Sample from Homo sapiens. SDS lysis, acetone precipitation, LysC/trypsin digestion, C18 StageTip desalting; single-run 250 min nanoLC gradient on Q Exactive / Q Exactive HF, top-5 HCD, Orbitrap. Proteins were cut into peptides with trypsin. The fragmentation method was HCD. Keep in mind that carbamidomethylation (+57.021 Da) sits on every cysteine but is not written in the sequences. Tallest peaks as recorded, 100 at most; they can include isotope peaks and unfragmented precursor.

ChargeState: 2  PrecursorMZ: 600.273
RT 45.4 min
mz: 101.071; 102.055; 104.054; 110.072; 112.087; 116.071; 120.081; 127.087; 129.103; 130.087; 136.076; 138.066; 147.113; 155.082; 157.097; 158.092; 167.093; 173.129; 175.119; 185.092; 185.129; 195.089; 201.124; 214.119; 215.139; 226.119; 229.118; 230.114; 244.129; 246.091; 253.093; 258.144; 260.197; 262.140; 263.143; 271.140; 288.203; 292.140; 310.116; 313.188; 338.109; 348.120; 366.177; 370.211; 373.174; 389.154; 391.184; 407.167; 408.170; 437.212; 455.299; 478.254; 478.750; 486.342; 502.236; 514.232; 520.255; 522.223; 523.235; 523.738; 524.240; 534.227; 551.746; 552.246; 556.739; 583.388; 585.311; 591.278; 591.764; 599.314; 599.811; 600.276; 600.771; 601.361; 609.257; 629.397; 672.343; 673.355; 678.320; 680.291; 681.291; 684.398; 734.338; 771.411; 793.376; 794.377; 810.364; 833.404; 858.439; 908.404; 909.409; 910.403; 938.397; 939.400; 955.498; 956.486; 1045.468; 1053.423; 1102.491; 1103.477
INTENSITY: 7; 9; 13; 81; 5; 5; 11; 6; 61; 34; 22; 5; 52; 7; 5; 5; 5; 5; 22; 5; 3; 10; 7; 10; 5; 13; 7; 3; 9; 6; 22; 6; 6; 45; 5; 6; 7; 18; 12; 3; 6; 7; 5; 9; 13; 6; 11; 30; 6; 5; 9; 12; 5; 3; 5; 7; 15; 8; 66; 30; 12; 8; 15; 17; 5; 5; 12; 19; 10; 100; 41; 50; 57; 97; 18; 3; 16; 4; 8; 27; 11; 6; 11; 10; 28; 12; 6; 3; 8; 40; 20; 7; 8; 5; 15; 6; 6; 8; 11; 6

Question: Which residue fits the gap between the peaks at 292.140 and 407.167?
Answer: The residue matching the gap of 115.027 is aspartate (D), residue mass 115.027.

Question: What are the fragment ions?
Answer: 147.113 -> y1, 262.140 -> y2, 391.184 -> y3, 522.223 -> y4, 609.257 -> y5, 680.291 -> y6, 793.376 -> y7, 908.404 -> y8, 1045.468 -> y9, 523.235 -> y9++, 1102.491 -> y10, 551.746 -> y10++, 155.082 -> b2, 292.140 -> b3, 407.167 -> b4, 520.255 -> b5, 678.320 -> b7, 938.397 -> b9, 1053.423 -> b10, 129.103 -> y1-H2O, 130.087 -> y1-NH3, 244.129 -> y2-H2O, 373.174 -> y3-H2O, 514.232 -> y9-H2O++, 389.154 -> b4-H2O, 502.236 -> b5-H2O, 127.087 -> a2, 910.403 -> a9, 591.764 -> parent-NH3++, 600.276 -> parent++, 167.093 -> int. GH-CO, 185.129 -> int. LA, 195.089 -> int. GH, 201.124 -> int. DL-CO, 229.118 -> int. DL, 253.093 -> int. HD, 310.116 -> int. GHD, 348.120 -> int. SME, 366.177 -> int. HDL, 437.212 -> int. HDLA, 102.055 -> immonium E, 104.054 -> immonium M, 110.072 -> immonium H, 263.143 -> y2 M+1, 408.170 -> b4 M+1, 523.738 -> y9++ M+1, 524.240 -> y9++ M+2, 552.246 -> y10++ M+1, 681.291 -> y6 M+1, 794.377 -> y7 M+1, 909.409 -> y8 M+1, 939.400 -> b9 M+1

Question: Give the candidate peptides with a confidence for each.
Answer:
- PGHDLASMEDK 0.99

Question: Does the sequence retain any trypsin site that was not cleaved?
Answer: Count: 0.

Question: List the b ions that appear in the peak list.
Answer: b2, b3, b4, b5, b7, b9 and b10.

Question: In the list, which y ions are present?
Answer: y1, y2, y3, y4, y5, y6, y7, y8, y9 and y10.

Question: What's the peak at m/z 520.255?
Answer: mz=520.255; ion=b5; description=the first 5 residues (PGHDL), charge 1+